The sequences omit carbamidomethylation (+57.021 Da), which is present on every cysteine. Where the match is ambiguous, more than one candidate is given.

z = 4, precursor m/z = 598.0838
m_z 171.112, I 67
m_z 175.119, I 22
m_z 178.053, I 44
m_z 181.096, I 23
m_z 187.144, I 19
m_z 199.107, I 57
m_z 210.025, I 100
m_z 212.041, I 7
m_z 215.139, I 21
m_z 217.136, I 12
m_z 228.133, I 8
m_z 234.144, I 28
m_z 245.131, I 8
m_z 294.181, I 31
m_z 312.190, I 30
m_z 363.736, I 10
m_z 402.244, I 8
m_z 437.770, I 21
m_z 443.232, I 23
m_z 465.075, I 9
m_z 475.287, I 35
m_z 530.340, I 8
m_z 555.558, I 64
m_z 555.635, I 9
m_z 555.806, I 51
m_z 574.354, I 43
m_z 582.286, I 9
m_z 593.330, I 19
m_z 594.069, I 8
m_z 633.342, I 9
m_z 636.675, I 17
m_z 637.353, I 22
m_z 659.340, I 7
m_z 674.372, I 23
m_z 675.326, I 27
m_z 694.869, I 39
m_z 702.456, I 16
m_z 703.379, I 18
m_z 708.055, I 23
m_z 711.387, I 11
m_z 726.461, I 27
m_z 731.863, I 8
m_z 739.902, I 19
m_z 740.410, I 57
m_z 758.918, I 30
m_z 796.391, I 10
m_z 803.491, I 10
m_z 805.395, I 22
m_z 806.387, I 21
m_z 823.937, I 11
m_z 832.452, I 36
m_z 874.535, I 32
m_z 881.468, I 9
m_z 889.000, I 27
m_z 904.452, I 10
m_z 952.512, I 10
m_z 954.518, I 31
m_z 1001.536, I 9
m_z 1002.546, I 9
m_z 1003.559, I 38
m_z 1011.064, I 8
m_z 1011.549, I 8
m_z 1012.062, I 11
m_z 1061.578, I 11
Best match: GIPTLMLFKDGNVEATKVGALSK (confidence 99%)
Elemental formula: C107H181N27O32S; Mass error: -1.1 ppm; Share of listed intensity explained: 68%; Bonds covered: 16 of 22; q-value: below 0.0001; Source protein: Thioredoxin (trxA, Q9X2T1); Position in protein: 75-97; Protein's organism: Pseudomonas aeruginosa; Measured neutral mass: 2388.306 Da
Annotated peaks: 171.112 [b2], 181.096 [int(PT-H2O)], 187.144 [int(TL-CO)], 199.107 [int(PT)], 215.139 [int(TL)], 217.136 [int(LM-CO)], 228.133 [int(VGA)], 234.144 [y2], 245.131 [int(LM)], 294.181 [int(IPT-H2O)], 312.190 [int(IPT)], 437.770 [y9++], 443.232 [int(PTLM)], 475.287 [y5], 555.558 [y21++++], 555.806 [y21++++ isotope], 574.354 [y6], 636.675 [y18+++], 637.353 [y13++], 674.372 [y19+++], 694.869 [y14++], 702.456 [y7], 703.379 [int(PTLMLF)], 708.055 [y20+++], 740.410 [y21+++], 758.918 [y15++], 803.491 [y8], 823.937 [y16-NH3++], 832.452 [y16++], 874.535 [y9], 889.000 [y17++], 954.518 [y18++], 1002.546 [y19-NH3++], 1003.559 [y10], 1011.064 [y19++], 1061.578 [y20++]

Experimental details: This one is from Pseudomonas aeruginosa PAO1. Digestion protease: trypsin. Spectra from Q Exactive.